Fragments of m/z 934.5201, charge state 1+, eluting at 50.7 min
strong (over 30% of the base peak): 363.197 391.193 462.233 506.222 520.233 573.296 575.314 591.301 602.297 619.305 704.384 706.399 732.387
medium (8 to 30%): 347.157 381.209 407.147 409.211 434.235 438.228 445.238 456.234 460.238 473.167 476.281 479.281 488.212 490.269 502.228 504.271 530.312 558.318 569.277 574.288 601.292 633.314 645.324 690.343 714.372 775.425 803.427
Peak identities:
m/z 381.209: b4-H2O
m/z 391.193: int(IGGY)
m/z 438.228: b5-H2O
m/z 456.234: b5
m/z 479.281: y4
m/z 591.301: a6
m/z 601.292: b6-H2O
m/z 619.305: b6
m/z 704.384: a7
m/z 706.399: y7
m/z 714.372: b7-H2O
m/z 732.387: b7
m/z 775.425: a8
m/z 803.427: b8
Plausible peptides:
- EVIGGYLAL | high
Molecular formula: C44H71N9O13
Precursor error: -4.6 ppm
Backbone bonds with an ion: 5 of 8
Protein: Taperin (TPRN, Q4KMQ1)
Residues: 553-561

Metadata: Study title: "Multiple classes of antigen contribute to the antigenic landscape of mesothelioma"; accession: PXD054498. Sampled organism(s): Homo sapiens. Measurement was carried out with no protease digestion. The instrument in this experiment was Bruker Daltonics timsTOF series.